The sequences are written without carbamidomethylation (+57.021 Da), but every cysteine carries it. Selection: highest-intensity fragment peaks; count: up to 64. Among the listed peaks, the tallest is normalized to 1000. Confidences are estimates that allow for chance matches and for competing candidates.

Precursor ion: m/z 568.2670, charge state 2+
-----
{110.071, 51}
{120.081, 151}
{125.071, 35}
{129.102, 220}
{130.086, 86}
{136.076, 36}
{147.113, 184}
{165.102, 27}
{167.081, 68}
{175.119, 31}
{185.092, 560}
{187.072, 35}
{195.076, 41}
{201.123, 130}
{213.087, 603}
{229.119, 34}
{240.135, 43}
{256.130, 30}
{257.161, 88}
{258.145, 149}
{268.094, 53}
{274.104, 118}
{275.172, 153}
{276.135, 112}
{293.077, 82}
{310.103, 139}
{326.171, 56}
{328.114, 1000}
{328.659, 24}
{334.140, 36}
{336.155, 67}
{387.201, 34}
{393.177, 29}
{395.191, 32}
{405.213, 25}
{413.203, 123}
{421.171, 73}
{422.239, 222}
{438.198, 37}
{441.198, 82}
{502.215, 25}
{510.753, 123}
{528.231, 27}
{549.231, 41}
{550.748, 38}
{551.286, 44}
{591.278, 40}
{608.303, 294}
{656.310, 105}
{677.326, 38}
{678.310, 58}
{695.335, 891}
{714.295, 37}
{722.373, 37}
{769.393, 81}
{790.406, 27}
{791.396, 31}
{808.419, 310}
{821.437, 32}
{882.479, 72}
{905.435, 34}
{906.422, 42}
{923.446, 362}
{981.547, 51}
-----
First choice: DPDLSGEFQK
P(correct): 0.99
Chemical formula: C49H74N12O19
Monoisotopic mass: 1134.5193 Da
Bonds covered: 9 of 9
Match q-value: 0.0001
Protein's organism: Dehalobacter restrictus
Observed mass: 1134.519 Da
Annotated peaks:
- y1, 147.113
- y2, 275.172
- y3, 422.239
- y4, 551.286
- y5, 608.303
- y6, 695.335
- y7, 808.419
- y8, 923.446
- y9^2, 510.753
- b2, 213.087
- b3, 328.114
- b4, 441.198
- b5, 528.231
- b7, 714.295
- y1-H2O, 129.102
- y1-NH3, 130.086
- y2-H2O, 257.161
- y2-NH3, 258.145
- y3-NH3, 405.213
- y5-NH3, 591.278
- y6-H2O, 677.326
- y6-NH3, 678.310
- y7-H2O, 790.406
- y7-NH3, 791.396
- y8-H2O, 905.435
- y8-NH3, 906.422
- b2-H2O, 195.076
- b3-H2O, 310.103
- a2, 185.092
- a4, 413.203
- int GE, 187.072
- int LS, 201.123
- int DL, 229.119
- int SGE, 274.104
- int FQ, 276.135
- int PDL, 326.171
- int GEF, 334.140
- int SGEF, 421.171
- F immonium, 120.081

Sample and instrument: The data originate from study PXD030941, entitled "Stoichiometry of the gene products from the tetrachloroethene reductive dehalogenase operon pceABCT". Species of origin: Dehalobacter restrictus. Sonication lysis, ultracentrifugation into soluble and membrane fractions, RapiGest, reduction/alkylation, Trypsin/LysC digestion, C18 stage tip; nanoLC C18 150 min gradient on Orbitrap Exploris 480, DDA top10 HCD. For digestion, trypsin was used. Which instrument and fragmentation? Orbitrap Exploris 480 and HCD.